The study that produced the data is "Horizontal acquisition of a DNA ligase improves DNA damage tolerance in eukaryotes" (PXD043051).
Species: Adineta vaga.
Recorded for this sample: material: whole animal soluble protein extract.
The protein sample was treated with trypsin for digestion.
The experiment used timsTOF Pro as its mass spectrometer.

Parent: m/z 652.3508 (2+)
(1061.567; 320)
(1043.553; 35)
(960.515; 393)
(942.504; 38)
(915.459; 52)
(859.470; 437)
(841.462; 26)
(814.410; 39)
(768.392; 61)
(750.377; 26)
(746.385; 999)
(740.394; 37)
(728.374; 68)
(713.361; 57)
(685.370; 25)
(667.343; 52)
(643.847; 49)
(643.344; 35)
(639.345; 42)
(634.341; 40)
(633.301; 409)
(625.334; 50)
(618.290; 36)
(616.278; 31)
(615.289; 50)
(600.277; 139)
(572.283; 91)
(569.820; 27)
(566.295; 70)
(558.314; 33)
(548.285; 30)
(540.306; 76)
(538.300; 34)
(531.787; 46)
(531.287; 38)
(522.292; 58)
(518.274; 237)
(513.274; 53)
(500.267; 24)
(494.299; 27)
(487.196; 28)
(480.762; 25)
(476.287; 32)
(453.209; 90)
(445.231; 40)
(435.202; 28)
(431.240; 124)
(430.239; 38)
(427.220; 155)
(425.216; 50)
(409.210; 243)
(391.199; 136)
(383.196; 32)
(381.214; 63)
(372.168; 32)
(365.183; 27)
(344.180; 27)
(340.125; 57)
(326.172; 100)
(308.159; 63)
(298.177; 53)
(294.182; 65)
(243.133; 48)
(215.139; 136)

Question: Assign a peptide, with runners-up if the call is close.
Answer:
1. ELTTILDSHFK, 99%

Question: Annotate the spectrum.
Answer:
ion	m/z
a_2	215.139
b_2	243.133
y_2	294.182
b_3-H2O	326.172
int(DSH)	340.125
b_3	344.180
y_6-NH3²⁺	365.183
int(SHF)	372.168
b_4-H2O	427.220
y_7²⁺	430.239
y_3	431.240
b_4	445.231
int(LDSH)	453.209
y_8²⁺	480.762
int(DSHF)	487.196
y_4-H2O	500.267
y_4	518.274
y_9²⁺	531.287
y_9²⁺+i	531.787
b_5-H2O	540.306
b_5	558.314
y_5-H2O	615.289
y_5-NH3	616.278
y_5	633.301
parent-H2O²⁺	643.344
parent-H2O²⁺+i	643.847
y_6-H2O	728.374
y_6	746.385
y_7-H2O	841.462
y_7	859.470
y_8-H2O	942.504
y_8	960.515
y_9-H2O	1043.553
y_9	1061.567

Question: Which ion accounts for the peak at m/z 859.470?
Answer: The signal at m/z 859.470 is annotated y_7: the last 7 residues (ILDSHFK), charge 1+.